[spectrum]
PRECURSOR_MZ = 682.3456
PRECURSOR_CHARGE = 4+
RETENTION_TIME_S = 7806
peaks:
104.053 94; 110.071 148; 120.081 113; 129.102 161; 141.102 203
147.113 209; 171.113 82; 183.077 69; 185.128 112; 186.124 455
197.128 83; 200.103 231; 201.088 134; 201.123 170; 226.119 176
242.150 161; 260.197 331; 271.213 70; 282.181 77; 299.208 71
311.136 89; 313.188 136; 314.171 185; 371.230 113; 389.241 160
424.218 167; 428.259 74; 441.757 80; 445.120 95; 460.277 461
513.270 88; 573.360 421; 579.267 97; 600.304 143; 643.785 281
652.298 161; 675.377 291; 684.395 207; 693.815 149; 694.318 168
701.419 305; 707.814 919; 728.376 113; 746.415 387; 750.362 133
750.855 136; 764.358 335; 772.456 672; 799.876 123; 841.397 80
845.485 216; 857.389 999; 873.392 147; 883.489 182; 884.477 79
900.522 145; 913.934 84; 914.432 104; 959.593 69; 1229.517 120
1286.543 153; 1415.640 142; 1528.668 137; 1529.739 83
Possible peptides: {"K[Carbamidomethyl]LEGDASDFHEQIADLQAQIAELK": 0.45, "[Carbamidomethyl]-KLEGDASDFHEQIADLQAQIAELK": 0.40}
Localization is not certain.
Protein: Myosin-11 (MYH11, P35749); Location: 1059-1082; Observed mass: 2725.353 Da
Assigned peaks for the first candidate: 110.071: immonium H; 120.081: immonium F; 129.102: y1-H2O; 141.102: b2-H2O++; 147.113: y1; 183.077: int AE-H2O; 185.128: int IA; 200.103: int QA; 201.088: int AE; 242.150: int QI; 260.197: y2; 271.213: a2; 282.181: b2-NH3; 299.208: b2; 313.188: int QIA; 314.171: int IAE; 371.230: y3-H2O; 389.241: y3; 441.757: y8-H2O++; 460.277: y4; 573.360: y5; 579.267: b10++; 600.304: b5; 643.785: b11++; 684.395: y6-NH3; 701.419: y6; 707.814: b12++; 764.358: b13++; 772.456: y7; 799.876: b14++; 857.389: b15++; 873.392: b8; 883.489: y8-NH3; 900.522: y8; 913.934: b16++; 914.432: b16++ 13C

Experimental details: Material from Homo sapiens was analysed. Sample details: material: umbilical artery; treatment: native (not decellularized). Proteins were cut into peptides with trypsin. Acquisition details: instrument LTQ, fragmentation HCD.